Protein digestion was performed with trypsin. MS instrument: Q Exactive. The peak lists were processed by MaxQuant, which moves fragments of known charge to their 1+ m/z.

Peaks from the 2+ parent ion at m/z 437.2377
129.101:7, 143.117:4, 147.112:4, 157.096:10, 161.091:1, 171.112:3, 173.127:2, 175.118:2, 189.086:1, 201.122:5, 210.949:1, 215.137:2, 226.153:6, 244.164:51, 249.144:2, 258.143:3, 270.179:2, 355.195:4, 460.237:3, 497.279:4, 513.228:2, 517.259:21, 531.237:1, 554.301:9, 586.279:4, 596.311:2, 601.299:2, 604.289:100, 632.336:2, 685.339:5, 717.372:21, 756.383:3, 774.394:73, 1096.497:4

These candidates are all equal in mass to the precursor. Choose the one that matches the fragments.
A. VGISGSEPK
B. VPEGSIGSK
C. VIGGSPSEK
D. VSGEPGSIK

Candidate A. Matched b and y ions per candidate: 9 for A, 2 for B, 5 for C and 2 for D.

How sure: very strong, 99%
Peaks accounted for:
147.11,y1
244.16,y2
460.24,y4
517.26,y5
604.29,y6
717.37,y7
774.39,y8
157.10,b2
270.18,b3
226.15,y2-H2O
355.20,y3-H2O
586.28,y6-H2O
756.38,y8-H2O
129.10,a2
143.12,GI-CO internal
171.11,GI internal
173.13,IS-CO internal
201.12,IS internal
258.14,GIS internal